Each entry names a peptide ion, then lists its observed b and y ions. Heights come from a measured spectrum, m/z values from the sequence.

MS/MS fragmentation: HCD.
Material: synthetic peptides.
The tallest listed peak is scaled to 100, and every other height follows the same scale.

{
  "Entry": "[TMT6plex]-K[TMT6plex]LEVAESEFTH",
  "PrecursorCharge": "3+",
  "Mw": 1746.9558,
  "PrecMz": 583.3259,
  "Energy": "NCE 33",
  "mz": [156.077,257.124,294.218,350.760,404.193,415.281,464.815,500.334,564.855,587.428,608.371,620.267,672.892,746.427,796.950,829.555,928.623,999.660,1128.703,1344.777],
  "int": [100,21,4,3,4,18,10,13,29,2,28,1,59,15,7,1,1,1,2,1],
  "assignment": ["y1","y2","b1(2+)","b2(2+)","y3","b3(2+)","b4(2+)","b5(2+)","b6(2+)","b1","b7(2+)","y5","b8(2+)","b9(2+)","b10(2+)","b3","b4","b5","b6","b8"]
}

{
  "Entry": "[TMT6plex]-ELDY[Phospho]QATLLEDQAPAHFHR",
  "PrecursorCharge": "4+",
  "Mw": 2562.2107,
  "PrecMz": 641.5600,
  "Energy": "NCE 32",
  "mz": [175.119,298.656,312.178,334.175,359.213,382.701,418.220,459.246,472.297,482.249,539.763,587.324,596.305,604.284,660.826,667.342,717.368,764.395,767.892,803.410,830.353,835.432,958.412,963.491,1029.449,1078.518,1130.497,1207.560],
  "int": [23,7,16,2,13,25,11,23,24,10,28,100,17,57,98,7,43,99,29,16,48,22,33,8,18,9,5,6],
  "assignment": ["y1","y4(2+)","y2","y5(2+)","b1","y6(2+)","y7(2+)","y3","b2","y8(2+)","y9(2+)","b3","y4","y10(2+)","y11(2+)","y5","y12(2+)","y6","y13(2+)","y14(2+)","b4","y7","b5","y8","b6","y9","b7","y10"]
}

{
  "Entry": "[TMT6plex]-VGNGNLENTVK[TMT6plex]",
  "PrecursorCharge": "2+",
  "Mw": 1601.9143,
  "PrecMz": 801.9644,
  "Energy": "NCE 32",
  "mz": [329.239,376.276,386.260,475.344,500.303,576.392,671.367,690.435,784.451,819.477,913.494,932.561,1027.537,1103.626,1128.585,1227.653,1274.690],
  "int": [62,100,12,25,25,25,38,38,25,25,38,12,25,12,25,25,38],
  "assignment": ["b1","y1","b2","y2","b3","y3","b5","y4","b6","y5","b7","y6","b8","y8","b9","b10","y10"]
}

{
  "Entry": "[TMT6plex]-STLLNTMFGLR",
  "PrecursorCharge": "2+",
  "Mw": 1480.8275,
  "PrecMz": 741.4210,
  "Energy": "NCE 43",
  "mz": [175.119,288.203,317.202,345.224,418.250,492.293,531.334,623.333,644.418,724.381,758.461,838.424,859.509,951.508,990.549,1064.592,1137.618,1165.640,1194.639],
  "int": [100,9,47,16,66,16,87,14,67,14,58,18,44,19,14,12,5,15,4],
  "assignment": ["y1","y2","b1","y3","b2","y4","b3","y5","b4","y6","b5","y7","b6","y8","b7","y9","b8","y10","b9"]
}

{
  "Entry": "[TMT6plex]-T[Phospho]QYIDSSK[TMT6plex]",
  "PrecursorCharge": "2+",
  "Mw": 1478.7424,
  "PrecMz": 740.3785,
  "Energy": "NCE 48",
  "mz": [376.276,411.184,463.308,539.243,550.340,665.367,702.306,778.451,941.514,1069.573],
  "int": [63,12,36,4,100,44,2,18,11,3],
  "assignment": ["y1","b1","y2","b2","y3","y4","b3","y5","y6","y7"]
}

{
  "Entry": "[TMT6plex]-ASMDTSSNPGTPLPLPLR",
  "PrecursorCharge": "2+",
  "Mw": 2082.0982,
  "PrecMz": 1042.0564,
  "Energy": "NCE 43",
  "mz": [175.119,301.207,385.256,388.239,519.280,595.393,634.307,735.354,805.529,822.386,906.577,909.419,963.599,1023.461,1060.651,1261.726,1348.758,1449.806],
  "int": [57,64,29,58,21,34,100,16,33,20,6,15,7,42,34,7,6,19],
  "assignment": ["y1","b1","y3","b2","b3","y5","b4","b5","y7","b6","y8","b7","y9","b8","y10","y12","y13","y14"]
}

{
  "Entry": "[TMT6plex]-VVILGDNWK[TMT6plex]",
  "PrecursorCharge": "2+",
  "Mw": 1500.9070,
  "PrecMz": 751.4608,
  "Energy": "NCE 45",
  "mz": [329.239,376.276,428.307,541.391,562.355,654.475,676.398,711.497,791.425,826.524,848.446,961.530,1074.615],
  "int": [100,33,79,29,11,6,12,2,2,5,5,2,1],
  "assignment": ["b1","y1","b2","b3","y2","b4","y3","b5","y4","b6","y5","y6","y7"]
}

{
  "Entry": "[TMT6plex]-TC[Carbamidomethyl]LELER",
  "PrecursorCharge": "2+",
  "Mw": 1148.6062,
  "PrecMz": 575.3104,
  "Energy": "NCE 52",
  "mz": [175.119,304.162,331.218,417.246,491.249,546.288,604.333,659.372,733.375,819.403],
  "int": [100,9,28,16,68,3,20,3,16,2],
  "assignment": ["y1","y2","b1","y3","b2","y4","b3","y5","b4","y6"]
}

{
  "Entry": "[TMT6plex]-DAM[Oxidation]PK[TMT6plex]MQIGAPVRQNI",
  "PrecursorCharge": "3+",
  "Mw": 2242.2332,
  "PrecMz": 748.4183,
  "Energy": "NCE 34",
  "mz": [345.197,416.234,509.294,530.305,563.270,574.814,638.843,695.385,723.896,726.426,759.415,797.463,840.993,854.484,967.568,1095.627,1226.667],
  "int": [100,50,12,12,12,12,25,12,25,50,38,25,100,88,38,25,12],
  "assignment": ["b1","b2","b5(2+)","y4","b3","b6(2+)","b7(2+)","b8(2+)","b9(2+)","y6","b10(2+)","y7","y13(2+)","y8","y9","y10","y11"]
}

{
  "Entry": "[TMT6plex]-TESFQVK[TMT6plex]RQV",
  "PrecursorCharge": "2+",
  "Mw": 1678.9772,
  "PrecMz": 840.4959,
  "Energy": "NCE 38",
  "mz": [331.218,402.246,460.260,547.292,610.869,639.877,675.391,694.361,717.927,759.504,781.956,822.419,858.572,921.488,986.631,1133.699,1220.731,1349.774],
  "int": [68,33,91,46,91,31,20,41,100,25,63,68,28,34,21,32,75,57],
  "assignment": ["b1","y3","b2","b3","y8(2+)","b7(2+)","y9(2+)","b4","b8(2+)","y4","b9(2+)","b5","y5","b6","y6","y7","y8","y9"]
}

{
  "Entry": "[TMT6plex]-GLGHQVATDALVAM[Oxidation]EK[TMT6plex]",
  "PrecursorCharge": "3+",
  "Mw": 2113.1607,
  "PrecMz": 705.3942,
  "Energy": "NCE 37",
  "mz": [287.192,297.682,326.681,361.711,376.276,400.276,411.245,446.764,457.297,497.288,505.318,554.801,590.320,594.356,646.862,647.350,652.354,696.396,722.415,723.391,821.483,822.459,892.520,935.543,1006.580,1108.595,1179.632,1222.655,1292.716,1293.692],
  "int": [1,11,3,100,22,3,48,31,13,7,21,85,43,37,4,2,10,1,16,23,8,11,4,3,1,5,4,1,2,2],
  "assignment": ["b1","b4(2+)","y3(2+)","b5(2+)","y1","b2","b6(2+)","b7(2+)","b3","b8(2+)","y2","b9(2+)","b10(2+)","b4","b11(2+)","y10(2+)","y3","b12(2+)","b5","y4","b6","y5","b7","y6","y7","b9","b10","y9","b11","y10"]
}

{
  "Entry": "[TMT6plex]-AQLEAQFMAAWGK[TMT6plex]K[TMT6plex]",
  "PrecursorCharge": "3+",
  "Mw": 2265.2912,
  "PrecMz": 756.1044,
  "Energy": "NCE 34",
  "mz": [301.207,367.270,376.276,395.781,429.266,488.821,524.339,542.350,559.858,625.378,671.393,698.912,733.534,742.430,762.942,790.555,798.460,862.982,870.488,919.524,946.019,976.634,983.553,1017.557,1047.672,1118.709,1148.597,1219.634,1249.749,1290.671,1396.818],
  "int": [55,10,70,41,49,90,62,40,41,29,71,32,16,40,19,100,42,26,68,19,19,46,19,24,31,24,10,12,11,14,5],
  "assignment": ["b1","y2(2+)","y1","y3(2+)","b2","y4(2+)","y5(2+)","b3","y6(2+)","y7(2+)","b4","y8(2+)","y2","b5","y9(2+)","y3","y10(2+)","y11(2+)","b6","y12(2+)","b13(2+)","y4","y13(2+)","b7","y5","y6","b8","b9","y7","b10","y8"]
}